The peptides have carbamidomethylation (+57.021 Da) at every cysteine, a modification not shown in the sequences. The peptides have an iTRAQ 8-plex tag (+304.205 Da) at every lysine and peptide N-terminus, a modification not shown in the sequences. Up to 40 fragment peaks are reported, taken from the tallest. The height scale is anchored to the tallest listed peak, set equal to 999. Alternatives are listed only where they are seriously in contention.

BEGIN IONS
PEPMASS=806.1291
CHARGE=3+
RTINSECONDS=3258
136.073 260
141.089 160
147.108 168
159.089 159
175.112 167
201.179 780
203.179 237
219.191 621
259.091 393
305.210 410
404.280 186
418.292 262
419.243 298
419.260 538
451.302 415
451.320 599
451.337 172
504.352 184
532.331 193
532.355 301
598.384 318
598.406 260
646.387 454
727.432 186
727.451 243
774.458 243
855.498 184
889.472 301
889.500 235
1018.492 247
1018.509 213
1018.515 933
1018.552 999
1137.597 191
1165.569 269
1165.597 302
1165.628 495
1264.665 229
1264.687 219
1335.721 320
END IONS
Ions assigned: 451.320 y1 +K, 598.384 y2 +F, 727.432 y3 +E, 855.498 y4 +Q, 419.260 b1 +N, 532.331 b2 +L, 646.387 b3 +N, 889.472 b5 +QD, 1018.509 b6 +E, 1165.569 b7 +F, 1264.665 b8 +V, 419.243 y4-H2O^2, 504.352 a2
Candidates, best first: {"NLNQDEFVALLQEFK": "high"}
Calculated mass: 2415.3259 Da; Matched intensity: 30%; Bond coverage: 11 of 14; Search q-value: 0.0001; Observed mass: 2415.365 Da

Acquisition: Biological source: Arachis hypogaea. Conditions of this sample: run type: fraction series; material: shell; extract: high-pH reversed-phase peptide fraction; itraq channels: mixed treatment conditions. Protein cleavage by trypsin. Instrument of acquisition: TripleTOF 5600.